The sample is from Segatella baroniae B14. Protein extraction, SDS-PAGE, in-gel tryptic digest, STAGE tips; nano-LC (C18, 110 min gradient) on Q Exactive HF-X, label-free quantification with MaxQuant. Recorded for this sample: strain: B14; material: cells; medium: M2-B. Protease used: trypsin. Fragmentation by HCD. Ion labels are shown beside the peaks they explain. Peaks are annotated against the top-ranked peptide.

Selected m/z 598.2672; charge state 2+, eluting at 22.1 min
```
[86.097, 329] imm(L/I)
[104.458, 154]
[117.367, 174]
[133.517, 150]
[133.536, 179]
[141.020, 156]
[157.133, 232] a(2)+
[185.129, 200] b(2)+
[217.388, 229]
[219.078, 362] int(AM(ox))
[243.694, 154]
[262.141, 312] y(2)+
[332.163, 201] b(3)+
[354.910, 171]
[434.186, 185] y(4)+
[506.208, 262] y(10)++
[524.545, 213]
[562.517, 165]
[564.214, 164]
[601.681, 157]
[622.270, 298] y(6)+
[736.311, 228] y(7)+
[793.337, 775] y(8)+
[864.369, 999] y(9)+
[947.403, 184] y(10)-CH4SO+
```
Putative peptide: LAM(ox)AGNSTGDDK (high, 99%)
Modified residues: oxidation on M3
Precursor mass error: +1.0 ppm
Share of listed intensity explained: 69%
Backbone bonds with an ion: 7 of 11
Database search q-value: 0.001
Protein's organism: Segatella baroniae
Neutral mass: 1194.520 Da